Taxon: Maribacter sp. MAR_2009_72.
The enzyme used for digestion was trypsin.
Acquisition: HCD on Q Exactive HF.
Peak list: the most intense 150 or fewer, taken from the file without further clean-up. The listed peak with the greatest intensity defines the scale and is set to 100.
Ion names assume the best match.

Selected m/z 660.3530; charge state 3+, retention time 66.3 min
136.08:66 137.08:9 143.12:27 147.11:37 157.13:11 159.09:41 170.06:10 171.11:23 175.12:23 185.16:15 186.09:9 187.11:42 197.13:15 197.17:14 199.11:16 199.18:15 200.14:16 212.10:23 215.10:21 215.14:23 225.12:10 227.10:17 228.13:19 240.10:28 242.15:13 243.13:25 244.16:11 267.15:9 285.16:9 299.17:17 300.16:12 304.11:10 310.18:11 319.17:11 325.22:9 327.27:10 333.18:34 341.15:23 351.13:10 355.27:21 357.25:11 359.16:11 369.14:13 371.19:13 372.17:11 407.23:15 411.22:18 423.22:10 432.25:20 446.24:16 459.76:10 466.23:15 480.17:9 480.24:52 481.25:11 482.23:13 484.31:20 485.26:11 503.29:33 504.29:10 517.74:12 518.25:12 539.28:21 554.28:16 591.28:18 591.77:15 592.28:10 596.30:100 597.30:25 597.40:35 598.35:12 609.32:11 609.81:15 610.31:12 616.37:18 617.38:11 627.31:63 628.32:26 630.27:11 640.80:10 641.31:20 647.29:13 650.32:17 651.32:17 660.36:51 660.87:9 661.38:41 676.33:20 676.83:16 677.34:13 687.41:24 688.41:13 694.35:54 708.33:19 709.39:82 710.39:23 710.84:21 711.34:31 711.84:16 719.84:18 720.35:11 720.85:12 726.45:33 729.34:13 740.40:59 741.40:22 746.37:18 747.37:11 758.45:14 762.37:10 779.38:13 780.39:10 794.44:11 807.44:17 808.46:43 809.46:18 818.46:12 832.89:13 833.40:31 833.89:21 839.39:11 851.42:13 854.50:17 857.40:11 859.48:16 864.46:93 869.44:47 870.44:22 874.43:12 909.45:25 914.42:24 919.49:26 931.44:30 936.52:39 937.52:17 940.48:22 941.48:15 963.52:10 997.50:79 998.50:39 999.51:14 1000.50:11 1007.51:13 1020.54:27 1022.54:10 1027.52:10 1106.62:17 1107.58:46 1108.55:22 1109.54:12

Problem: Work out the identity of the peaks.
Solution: 147.11 is y1 +K, 333.18 is y3 +GE, 480.24 is y4 +F, 627.31 is y5 +F, 740.40 is y6 +L, 869.44 is y7 +E, 940.48 is y8 +A, 997.50 is y9 +G, 355.27 is b3 +KII, 484.31 is b4 +E, 597.40 is b5 +L, 726.45 is b6 +E, 854.50 is b7 +Q, 851.42 is y7-H2O, 554.28 is y10-H2O 2+, 1022.54 is b9-NH3, 327.27 is a3, 371.19 is internal LEQ, 485.26 is internal IELE, 481.25 is y4 isotope, 628.32 is y5 isotope, 741.40 is y6 isotope, 870.44 is y7 isotope, 941.48 is y8 isotope, 998.50 is y9 isotope, 999.51 is y9 2nd isotope, 1000.50 is y9 3rd isotope

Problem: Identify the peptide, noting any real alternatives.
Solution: KIIELEQQGAELFFGEK (prob. 0.99)

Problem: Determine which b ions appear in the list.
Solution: b3, b4, b5, b6 and b7.

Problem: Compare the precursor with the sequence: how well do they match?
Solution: The deviation from the calculated m/z of 660.3543 is -2.0 ppm.